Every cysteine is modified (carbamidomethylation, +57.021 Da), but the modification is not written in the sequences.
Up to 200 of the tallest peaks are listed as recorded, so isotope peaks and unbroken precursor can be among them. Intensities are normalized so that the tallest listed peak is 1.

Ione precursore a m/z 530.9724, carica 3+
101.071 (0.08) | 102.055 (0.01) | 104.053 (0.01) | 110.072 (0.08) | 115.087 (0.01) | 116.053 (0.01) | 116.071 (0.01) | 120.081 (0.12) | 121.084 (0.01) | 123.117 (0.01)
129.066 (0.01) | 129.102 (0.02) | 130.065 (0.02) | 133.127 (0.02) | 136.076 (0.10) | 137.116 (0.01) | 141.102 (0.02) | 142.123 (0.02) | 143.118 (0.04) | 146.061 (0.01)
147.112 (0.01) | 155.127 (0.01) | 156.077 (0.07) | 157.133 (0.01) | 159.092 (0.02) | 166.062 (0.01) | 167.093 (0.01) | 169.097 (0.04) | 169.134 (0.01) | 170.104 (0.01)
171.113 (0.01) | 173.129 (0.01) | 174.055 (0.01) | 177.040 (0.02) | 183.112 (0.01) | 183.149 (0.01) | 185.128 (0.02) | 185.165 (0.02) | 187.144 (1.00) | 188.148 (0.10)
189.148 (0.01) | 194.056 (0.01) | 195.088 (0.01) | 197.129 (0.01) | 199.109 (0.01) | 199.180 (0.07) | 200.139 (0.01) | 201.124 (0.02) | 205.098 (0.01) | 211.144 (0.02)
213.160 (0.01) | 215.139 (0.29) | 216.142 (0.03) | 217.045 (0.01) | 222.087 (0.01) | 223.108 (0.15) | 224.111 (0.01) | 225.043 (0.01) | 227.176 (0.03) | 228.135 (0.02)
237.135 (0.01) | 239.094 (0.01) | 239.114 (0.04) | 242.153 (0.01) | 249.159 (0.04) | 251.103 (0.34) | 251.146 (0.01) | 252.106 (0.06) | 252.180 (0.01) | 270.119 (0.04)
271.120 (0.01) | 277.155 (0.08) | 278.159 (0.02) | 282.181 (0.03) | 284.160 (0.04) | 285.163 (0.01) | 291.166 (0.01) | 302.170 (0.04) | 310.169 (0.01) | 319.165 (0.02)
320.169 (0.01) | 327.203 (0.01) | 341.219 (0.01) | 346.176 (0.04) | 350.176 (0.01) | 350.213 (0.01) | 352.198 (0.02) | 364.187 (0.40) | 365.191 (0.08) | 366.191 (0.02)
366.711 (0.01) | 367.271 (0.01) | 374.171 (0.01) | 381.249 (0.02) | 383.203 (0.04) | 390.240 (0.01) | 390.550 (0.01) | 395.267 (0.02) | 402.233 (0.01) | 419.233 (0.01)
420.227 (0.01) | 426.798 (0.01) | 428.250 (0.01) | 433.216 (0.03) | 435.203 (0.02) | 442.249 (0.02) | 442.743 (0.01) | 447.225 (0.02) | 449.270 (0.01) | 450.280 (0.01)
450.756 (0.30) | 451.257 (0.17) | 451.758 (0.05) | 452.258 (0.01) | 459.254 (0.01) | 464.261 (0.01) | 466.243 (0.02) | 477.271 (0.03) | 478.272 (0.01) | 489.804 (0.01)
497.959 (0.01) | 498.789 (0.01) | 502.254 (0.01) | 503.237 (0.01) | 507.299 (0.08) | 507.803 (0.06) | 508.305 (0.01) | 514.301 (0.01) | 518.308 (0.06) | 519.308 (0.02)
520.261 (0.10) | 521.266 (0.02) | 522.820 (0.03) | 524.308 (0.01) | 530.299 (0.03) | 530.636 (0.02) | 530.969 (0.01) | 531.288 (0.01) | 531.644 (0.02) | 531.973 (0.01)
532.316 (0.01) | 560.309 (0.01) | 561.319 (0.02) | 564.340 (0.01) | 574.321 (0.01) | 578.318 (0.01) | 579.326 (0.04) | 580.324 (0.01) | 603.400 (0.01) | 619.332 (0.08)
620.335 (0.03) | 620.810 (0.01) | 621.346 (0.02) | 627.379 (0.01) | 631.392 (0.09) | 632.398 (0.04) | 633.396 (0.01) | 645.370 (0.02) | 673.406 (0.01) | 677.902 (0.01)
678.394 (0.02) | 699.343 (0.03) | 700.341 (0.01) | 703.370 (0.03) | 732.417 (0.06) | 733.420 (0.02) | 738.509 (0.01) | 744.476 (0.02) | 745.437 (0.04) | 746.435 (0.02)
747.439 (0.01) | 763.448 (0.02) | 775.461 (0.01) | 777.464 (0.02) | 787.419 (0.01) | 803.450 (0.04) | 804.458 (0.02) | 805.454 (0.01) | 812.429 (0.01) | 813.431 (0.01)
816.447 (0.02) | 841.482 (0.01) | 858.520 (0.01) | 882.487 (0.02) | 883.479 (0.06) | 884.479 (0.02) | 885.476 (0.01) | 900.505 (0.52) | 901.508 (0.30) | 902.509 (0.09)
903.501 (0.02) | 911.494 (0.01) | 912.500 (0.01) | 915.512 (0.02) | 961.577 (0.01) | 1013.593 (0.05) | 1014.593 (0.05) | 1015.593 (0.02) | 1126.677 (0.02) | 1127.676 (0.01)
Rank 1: TLSYLLPAIVHINH (almost certain)
PTMs: none
Chemical formula: C75H119N19O19
Calculated mass: 1589.8930 Da
Bonds covered: 13 of 13
Protein's organism: Homo sapiens
Neutral mass: 1589.895 Da
Residues the ladder does not order: none
Peak annotations: 156.08 (y1); 270.12 (y2); 383.20 (y3); 520.26 (y4); 619.33 (y5); 310.17 (y5^2); 732.42 (y6); 366.71 (y6^2); 803.45 (y7); 402.23 (y7^2); 900.51 (y8); 450.76 (y8^2); 1013.59 (y9); 507.30 (y9^2); 1126.68 (y10); 645.37 (y11^2); 745.44 (y13^2); 215.14 (b2); 302.17 (b3); 578.32 (b5); 365.19 (y3-H2O); 502.25 (y4-H2O); 503.24 (y4-NH3); 883.48 (y8-NH3); 442.25 (y8-NH3^2); 498.79 (y9-NH3^2); 197.13 (b2-H2O); 284.16 (b3-H2O); 447.23 (b4-H2O); 560.31 (b5-H2O); 841.48 (b8-H2O); 187.14 (a2); 530.97 (precursor^3); 141.10 (internal-PA-CO); 157.13 (internal-AI-CO); 169.10 (internal-PA); 173.13 (internal-LS-CO); 183.11 (internal-LS-H2O); 183.15 (internal-LP-CO); 185.13 (internal-AI); 185.17 (internal-IV-CO); 199.18 (internal-LL-CO); 200.14 (internal-IN-CO); 201.12 (internal-LS); 211.14 (internal-LP); 213.16 (internal-IV); 223.11 (internal-SY-CO); 227.18 (internal-LL); 228.14 (internal-IN); 237.14 (internal-VH); 249.16 (internal-YL-CO); 251.10 (internal-SY); 277.16 (internal-YL); 282.18 (internal-LPA); 346.18 (internal-LSY-H2O); 364.19 (internal-LSY); 381.25 (internal-PAIV); 390.24 (internal-YLL); 395.27 (internal-LLPA); 464.26 (internal-VHIN); 477.27 (internal-LSYL); 518.31 (internal-PAIVH); 631.39 (internal-PAIVHI); 110.07 (immonium H); 136.08 (immonium Y); 188.15 (a2 13C); 216.14 (b2 13C); 224.11 (internal-SY-CO 13C); 252.11 (internal-SY 13C); 271.12 (y2 13C); 278.16 (internal-YL 13C); 285.16 (b3-H2O 13C); 366.19 (y3-H2O 13C); 451.26 (y8^2 13C); 451.76 (y8^2 13C2); 452.26 (y8^2 13C3); 478.27 (internal-LSYL 13C); 507.80 (y9^2 13C); 508.31 (y9^2 13C2); 519.31 (internal-PAIVH 13C); 521.27 (y4 13C); 620.34 (y5 13C); 632.40 (internal-PAIVHI 13C); 633.40 (internal-PAIVHI 13C2); 733.42 (y6 13C); 804.46 (y7 13C); 805.45 (y7 13C2); 884.48 (y8-NH3 13C); 885.48 (y8-NH3 13C2); 901.51 (y8 13C); 902.51 (y8 13C2); 1014.59 (y9 13C); 1015.59 (y9 13C2); 1127.68 (y10 13C)

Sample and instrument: The sample was taken from Homo sapiens. Sample conditions: strain: Jurkat; extract: K-GG peptide immunoprecipitation; method: SILAC triple labelling (light/medium/heavy), basic reversed-phase fractionation; fraction: basic reversed-phase fraction 3. Note that fragmentation was by HCD.